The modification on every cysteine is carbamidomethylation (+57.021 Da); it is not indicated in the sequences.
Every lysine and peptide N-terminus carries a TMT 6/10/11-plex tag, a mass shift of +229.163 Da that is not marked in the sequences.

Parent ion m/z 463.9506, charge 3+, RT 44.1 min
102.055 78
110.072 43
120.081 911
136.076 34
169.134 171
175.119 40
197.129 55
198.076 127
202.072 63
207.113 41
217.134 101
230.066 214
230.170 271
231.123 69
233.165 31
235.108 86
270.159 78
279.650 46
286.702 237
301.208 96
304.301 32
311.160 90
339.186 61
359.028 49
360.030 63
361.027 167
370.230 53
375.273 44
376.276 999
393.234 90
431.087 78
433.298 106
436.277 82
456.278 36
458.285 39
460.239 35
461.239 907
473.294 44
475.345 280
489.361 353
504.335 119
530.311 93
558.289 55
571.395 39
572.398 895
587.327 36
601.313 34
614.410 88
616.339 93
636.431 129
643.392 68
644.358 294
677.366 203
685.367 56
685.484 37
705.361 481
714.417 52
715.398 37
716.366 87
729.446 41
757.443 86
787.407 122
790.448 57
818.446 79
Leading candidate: ACPFLPVK - confident
Modified residues: only the fixed ones | Matched intensity: 59% | Bonds covered: 7 of 7 | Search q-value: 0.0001 | Residues the ladder does not order: none
Identified fragments: imm. F (120.081); int(PV-CO) (169.134); int(PV) (197.129); tag ion (230.170); y3 2+ (286.702); b1 (301.208); y1 (376.276); b2 (461.239); y2 (475.345); b3 (558.289); y3 (572.398); a4 (677.366); y4 (685.484); b4 (705.361); a5 (790.448); b5 (818.446)

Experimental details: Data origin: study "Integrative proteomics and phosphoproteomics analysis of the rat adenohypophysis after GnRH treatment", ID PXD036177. Sample origin: Rattus norvegicus. Experimental condition: material: adenohypophysis; multiplexed conditions: negative control and GnRH (gonadorelin) treated. Enzyme: trypsin. The instrument in this experiment was Q Exactive HF; ions were fragmented by HCD.